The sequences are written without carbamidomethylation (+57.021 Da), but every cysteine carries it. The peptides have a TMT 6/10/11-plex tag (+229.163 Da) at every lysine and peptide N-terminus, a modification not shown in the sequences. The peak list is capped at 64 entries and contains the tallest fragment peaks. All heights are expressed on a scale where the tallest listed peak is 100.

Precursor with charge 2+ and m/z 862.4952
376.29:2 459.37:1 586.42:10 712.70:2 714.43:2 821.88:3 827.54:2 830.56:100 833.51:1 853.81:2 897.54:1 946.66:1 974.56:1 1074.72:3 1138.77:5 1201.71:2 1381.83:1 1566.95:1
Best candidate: LQDQIFNLM[+15.9949]K
Chance of being right: 0.99
Precursor error: +0.8 ppm; Matched intensity: 18%; Bonds covered: 6 of 9; Taxon: Homo sapiens
Peak annotations: 376.29 [y_1], 897.54 [y_5], 1138.77 [y_7], 586.42 [b_3], 714.43 [b_4], 827.54 [b_5], 974.56 [b_6], 1201.71 [b_8]

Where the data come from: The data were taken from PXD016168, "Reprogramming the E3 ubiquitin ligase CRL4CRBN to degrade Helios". Sample: Homo sapiens. The sample: run type: fraction series; strain: Jurkat; material: cells; health: T-cell acute lymphoblastic leukemia cell line; time: 4 hours; tmt channels: vehicle (DMSO) x3, ALV1 1 µM, ALV2 1 µM; fraction: 13. Proteins were proteolysed with trypsin. Peptides were fragmented with CID and the spectra were recorded on Orbitrap Fusion Lumos. Fragment masses are of low resolution, good to about 0.5 m/z.